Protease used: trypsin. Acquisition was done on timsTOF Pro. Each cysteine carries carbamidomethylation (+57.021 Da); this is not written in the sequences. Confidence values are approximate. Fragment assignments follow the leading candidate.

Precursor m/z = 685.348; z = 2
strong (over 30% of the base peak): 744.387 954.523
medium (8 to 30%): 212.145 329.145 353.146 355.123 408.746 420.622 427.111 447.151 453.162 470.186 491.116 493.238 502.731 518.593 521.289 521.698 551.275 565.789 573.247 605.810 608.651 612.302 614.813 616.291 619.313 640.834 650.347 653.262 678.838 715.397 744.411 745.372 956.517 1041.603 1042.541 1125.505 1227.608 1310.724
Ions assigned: 744.387: y6, 954.523: y8, 521.289: y9^2, 1227.608: y11, 329.145: b4, 612.302: b12^2, 605.810: y11-17^2, 640.834: y12-18^2, 470.186: PENE internal
Peptide call: AAADSPLPENEKK (high, 90%)
Modifications: none
Theoretical neutral mass: 1368.6885 Da
Share of listed intensity explained: 41%
Bonds covered: 5 of 12
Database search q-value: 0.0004
Measured neutral mass: 1368.681 Da
Order taken from the database: A3-D4, P6-L7, P8-K12